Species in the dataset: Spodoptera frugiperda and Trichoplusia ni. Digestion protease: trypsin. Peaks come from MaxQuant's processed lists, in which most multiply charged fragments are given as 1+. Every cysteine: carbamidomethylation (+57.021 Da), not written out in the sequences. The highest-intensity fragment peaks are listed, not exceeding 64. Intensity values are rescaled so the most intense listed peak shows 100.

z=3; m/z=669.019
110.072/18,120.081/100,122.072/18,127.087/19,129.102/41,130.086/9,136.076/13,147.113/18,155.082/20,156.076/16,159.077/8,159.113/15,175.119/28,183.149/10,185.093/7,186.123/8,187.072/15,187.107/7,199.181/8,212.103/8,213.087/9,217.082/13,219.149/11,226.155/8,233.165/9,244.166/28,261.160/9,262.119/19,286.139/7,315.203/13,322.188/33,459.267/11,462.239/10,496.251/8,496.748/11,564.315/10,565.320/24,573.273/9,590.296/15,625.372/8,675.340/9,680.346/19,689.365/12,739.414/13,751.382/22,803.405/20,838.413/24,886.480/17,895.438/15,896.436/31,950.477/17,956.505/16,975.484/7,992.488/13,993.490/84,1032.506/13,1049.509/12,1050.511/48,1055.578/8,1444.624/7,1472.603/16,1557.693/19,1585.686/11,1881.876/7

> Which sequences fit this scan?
{"IKETIDAAGGVFNVQM(+15.99)APK": 0.99}

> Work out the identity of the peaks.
{"F immonium": 120.081, "y1-H2O": 129.102, "y1-NH3": 130.086, "y1": 147.113, "y2-H2O": 226.155, "y2": 244.166, "y3": 315.203, "y4": 462.239, "y5-NH3": 573.273, "y5": 590.296, "y6": 689.365, "y7-CH4SO": 739.414, "y7": 803.405, "y8-CH4SO": 886.480, "y8": 950.477, "b10": 956.505, "b11": 1055.578}